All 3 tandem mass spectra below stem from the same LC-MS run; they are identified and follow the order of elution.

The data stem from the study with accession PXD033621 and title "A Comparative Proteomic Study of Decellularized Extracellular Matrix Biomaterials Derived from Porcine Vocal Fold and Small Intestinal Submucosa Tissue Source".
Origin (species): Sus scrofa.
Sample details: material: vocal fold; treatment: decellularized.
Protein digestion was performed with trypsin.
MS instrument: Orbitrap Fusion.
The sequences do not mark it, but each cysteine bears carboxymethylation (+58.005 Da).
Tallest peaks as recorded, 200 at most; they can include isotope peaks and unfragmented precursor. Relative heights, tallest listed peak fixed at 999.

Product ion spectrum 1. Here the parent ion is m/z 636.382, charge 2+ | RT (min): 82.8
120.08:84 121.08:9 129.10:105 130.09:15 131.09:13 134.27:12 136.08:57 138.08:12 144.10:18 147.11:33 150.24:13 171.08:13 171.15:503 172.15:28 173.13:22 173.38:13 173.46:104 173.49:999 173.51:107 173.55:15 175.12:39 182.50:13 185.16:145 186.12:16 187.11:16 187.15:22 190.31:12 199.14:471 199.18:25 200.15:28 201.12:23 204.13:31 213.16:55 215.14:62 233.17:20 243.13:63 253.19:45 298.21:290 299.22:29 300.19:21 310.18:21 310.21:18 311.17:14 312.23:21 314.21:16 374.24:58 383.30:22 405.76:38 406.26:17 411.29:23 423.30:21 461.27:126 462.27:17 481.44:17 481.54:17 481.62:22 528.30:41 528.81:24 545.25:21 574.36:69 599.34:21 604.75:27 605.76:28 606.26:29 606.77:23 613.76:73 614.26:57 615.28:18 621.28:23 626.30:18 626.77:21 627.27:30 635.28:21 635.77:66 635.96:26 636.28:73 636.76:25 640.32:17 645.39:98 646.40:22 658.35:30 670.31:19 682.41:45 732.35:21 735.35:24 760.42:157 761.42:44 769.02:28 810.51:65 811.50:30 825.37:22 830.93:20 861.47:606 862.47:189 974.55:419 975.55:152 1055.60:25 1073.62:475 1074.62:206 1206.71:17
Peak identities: 129.10 -> y1-H2O, 130.09 -> y1-NH3, 147.11 -> y1, 171.15 -> a2, 172.15 -> a2 isotope, 173.13 -> int. IS-CO, 185.16 -> int. VI-CO, 186.12 -> y2-H2O, 187.11 -> y2-NH3, 187.15 -> int. IT-CO, 199.14 -> b2, 200.15 -> b2 isotope, 201.12 -> int. IS, 204.13 -> y2, 213.16 -> int. VI, 215.14 -> int. IT, 298.21 -> b3, 299.22 -> b3 isotope, 300.19 -> y3-NH3, 312.23 -> int. VVI, 314.21 -> int. VIT, 374.24 -> y4, 383.30 -> a4, 411.29 -> b4, 461.27 -> y5, 462.27 -> y5 isotope, 528.30 -> y11-H2O 2+, 528.81 -> y11-H2O 2+ isotope, 574.36 -> y6, 645.39 -> y7, 646.40 -> y7 isotope, 760.42 -> y8, 761.42 -> y8 isotope, 811.50 -> b8, 861.47 -> y9, 862.47 -> y9 isotope, 974.55 -> y10, 975.55 -> y10 isotope, 1055.60 -> y11-H2O, 1073.62 -> y11, 1074.62 -> y11 isotope
First choice: VVVITDAISGLGK (prob. 99%)
Formula: C57H102N14O18
Share of listed intensity explained: 63%
Residues the ladder does not order: G10-L11

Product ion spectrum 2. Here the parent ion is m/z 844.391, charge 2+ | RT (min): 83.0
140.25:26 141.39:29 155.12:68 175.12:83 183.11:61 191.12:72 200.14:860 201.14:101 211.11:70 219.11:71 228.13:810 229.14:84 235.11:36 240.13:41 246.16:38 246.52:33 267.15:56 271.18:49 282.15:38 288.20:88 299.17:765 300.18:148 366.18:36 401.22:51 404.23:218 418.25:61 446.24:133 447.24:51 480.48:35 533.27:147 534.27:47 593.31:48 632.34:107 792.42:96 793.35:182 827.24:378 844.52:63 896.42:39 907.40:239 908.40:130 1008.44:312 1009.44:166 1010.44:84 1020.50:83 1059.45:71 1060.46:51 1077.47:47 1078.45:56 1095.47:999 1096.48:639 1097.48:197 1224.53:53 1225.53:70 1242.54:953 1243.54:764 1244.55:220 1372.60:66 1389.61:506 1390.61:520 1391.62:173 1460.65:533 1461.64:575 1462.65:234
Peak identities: 175.12 -> y1, 191.12 -> int. AF-CO, 200.14 -> a2, 201.14 -> a2 isotope, 211.11 -> b2-NH3, 219.11 -> int. AF, 228.13 -> b2, 229.14 -> b2 isotope, 235.11 -> int. FS, 246.16 -> y2, 271.18 -> a3, 282.15 -> b3-NH3, 299.17 -> b3, 300.18 -> b3 isotope, 366.18 -> int. AFF, 404.23 -> y4, 418.25 -> a4, 446.24 -> b4, 447.24 -> b4 isotope, 533.27 -> y5, 534.27 -> y5 isotope, 593.31 -> b5, 632.34 -> y6, 793.35 -> y7, 907.40 -> y8, 908.40 -> y8 isotope, 1008.44 -> y9, 1009.44 -> y9 isotope, 1010.44 -> y9 2nd isotope, 1077.47 -> y10-H2O, 1078.45 -> y10-NH3, 1095.47 -> y10, 1096.48 -> y10 isotope, 1097.48 -> y10 2nd isotope, 1224.53 -> y11-H2O, 1225.53 -> y11-H2O isotope, 1242.54 -> y11, 1243.54 -> y11 isotope, 1244.55 -> y11 2nd isotope, 1372.60 -> y12-NH3, 1389.61 -> y12, 1390.61 -> y12 isotope, 1391.62 -> y12 2nd isotope, 1460.65 -> y13, 1461.64 -> y13 isotope, 1462.65 -> y13 2nd isotope
First choice: NIAFFSTNCVEGTAR (prob. 99%)
Formula: C72H110N20O25S
Share of listed intensity explained: 90%
Residues the ladder does not order: N1-I2, G12-T13

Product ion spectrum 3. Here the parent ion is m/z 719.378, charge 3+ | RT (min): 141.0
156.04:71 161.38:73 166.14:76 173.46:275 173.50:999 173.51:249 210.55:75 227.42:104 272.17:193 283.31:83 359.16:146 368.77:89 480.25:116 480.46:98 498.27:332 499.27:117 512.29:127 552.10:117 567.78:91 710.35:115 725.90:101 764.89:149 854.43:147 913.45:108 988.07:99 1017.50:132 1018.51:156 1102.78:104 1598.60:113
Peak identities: 272.17 -> y2, 498.27 -> y4, 499.27 -> y4 isotope, 512.29 -> int. PMGLL, 764.89 -> y13 2+, 854.43 -> y7, 913.45 -> b9, 1017.50 -> y8, 1018.51 -> y8 isotope
First choice: SAGWIIPMGLLYDQLPEPR (prob. 90%)
Formula: C100H154N24O27S
Share of listed intensity explained: 31%
Residues the ladder does not order: S1-I6, P7-G9, D13-L15, P16-E17, P18-R19